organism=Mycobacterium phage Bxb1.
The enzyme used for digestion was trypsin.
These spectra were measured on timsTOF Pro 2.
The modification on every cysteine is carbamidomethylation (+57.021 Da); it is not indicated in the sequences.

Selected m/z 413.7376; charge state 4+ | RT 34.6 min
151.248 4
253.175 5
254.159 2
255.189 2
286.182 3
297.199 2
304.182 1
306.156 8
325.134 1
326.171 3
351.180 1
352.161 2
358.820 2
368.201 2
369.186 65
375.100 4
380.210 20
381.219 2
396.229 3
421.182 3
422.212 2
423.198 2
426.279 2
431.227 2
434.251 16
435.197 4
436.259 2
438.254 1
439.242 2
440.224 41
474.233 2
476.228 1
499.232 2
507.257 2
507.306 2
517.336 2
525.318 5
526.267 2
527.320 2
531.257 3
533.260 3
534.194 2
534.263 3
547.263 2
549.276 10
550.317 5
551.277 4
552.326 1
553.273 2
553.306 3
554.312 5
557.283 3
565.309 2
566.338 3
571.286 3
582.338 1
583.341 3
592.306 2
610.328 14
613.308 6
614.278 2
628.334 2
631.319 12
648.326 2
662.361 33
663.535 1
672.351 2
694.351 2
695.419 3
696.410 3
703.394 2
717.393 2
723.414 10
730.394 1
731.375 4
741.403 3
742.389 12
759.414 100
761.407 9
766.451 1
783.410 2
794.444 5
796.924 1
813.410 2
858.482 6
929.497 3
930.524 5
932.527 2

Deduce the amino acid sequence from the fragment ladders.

From precursor m/z 413.7376 and charge 4+, the neutral mass comes to 1650.921 Da.

y series, C-terminal residue first, counted from water plus a proton (19.018):
y(n) 434.251: +415.233 = an unassigned stretch
y(n) 549.276: +115.025 = D
y(n) 662.361: +113.085 = L/I
y(n) 759.414: +97.053 = P
y(n) 858.482: +99.068 = V
What remains between the final y ion and the whole peptide (MH+)? 793.45 = an unassigned stretch

Start at 1.007 (a proton) and follow the b series from the N-terminus:
b2 254.159: +253.152 = a gap, perhaps P + R
b3 369.186: +115.027 = D
b4 440.224: +71.038 = A
b5 553.306: +113.082 = L/I
b6 610.328: +57.022 = G
b7 723.414: +113.086 = L/I
b8 794.444: +71.030 = A

Result: (253.152 Da)DALGLAVPLD(415.233 Da), incomplete where a mass is shown. L = Leu or Ile.

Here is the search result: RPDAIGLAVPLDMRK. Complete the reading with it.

RP weighs 253.154, for the gap of 253.152.
MRK weighs 415.237, for the gap of 415.233.
Calculated mass 1650.924 Da; observed 1650.921 Da.

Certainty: very strong
Annotation: y6 759.414, b3 369.186, b4 440.224, y5 662.361, y6++ 380.210, y3 434.251, b6 610.328, y6-NH3 742.389, b7 723.414, y4 549.276, y7 858.482, PLDMR internal 613.308, b8 794.444, y10++ 550.317, a7 695.419, y6-H2O 741.403, b5 553.306, y2-NH3 286.182, PLD internal 326.171, b4-H2O 422.212, b4-NH3 423.198, b3-NH3 352.161, b2 254.159, b11++ 552.326, b3-H2O 351.180, a8 766.451, b9-H2O++ 438.254